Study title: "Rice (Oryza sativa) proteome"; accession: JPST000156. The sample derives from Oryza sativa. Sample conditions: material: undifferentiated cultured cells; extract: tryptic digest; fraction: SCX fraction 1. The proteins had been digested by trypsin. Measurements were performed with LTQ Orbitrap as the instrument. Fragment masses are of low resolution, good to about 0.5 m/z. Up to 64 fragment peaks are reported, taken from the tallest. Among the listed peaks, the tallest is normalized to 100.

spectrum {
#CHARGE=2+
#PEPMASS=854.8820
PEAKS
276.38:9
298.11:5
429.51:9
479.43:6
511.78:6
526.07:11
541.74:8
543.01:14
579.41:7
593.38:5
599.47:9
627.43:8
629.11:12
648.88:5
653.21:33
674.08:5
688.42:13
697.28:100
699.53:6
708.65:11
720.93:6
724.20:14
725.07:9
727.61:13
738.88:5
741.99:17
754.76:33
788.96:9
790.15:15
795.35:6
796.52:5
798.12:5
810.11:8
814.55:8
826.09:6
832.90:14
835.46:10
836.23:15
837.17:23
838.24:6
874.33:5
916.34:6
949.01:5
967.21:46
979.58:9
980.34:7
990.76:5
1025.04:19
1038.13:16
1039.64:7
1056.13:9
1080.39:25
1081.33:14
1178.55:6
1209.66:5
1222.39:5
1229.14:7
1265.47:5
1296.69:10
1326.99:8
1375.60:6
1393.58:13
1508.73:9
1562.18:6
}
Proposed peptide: ISDPSELNSLM(ox)DDEK
Conf.: firm
Alternative assignments: none
Chemical formula: C69H113N17O31S; Precursor error: -0.9 ppm; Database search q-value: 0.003; Protein: Glycine cleavage system H protein (P0637D03.44-1, B9FQE3); Taxon: Oryza sativa; Neutral mass: 1707.749 Da
Peak labels: [(298.11, "b3-H2O"), (629.11, "b6"), (648.88, "y11^2"), (653.21, "y5"), (688.42, "y12-H2O^2"), (697.28, "y12^2"), (724.20, "b7-H2O"), (754.76, "y13^2"), (836.23, "y7-NH3"), (967.21, "y8"), (1080.39, "y9"), (1081.33, "y9 13C"), (1296.69, "y11"), (1375.60, "y12-H2O"), (1393.58, "y12"), (1508.73, "y13")]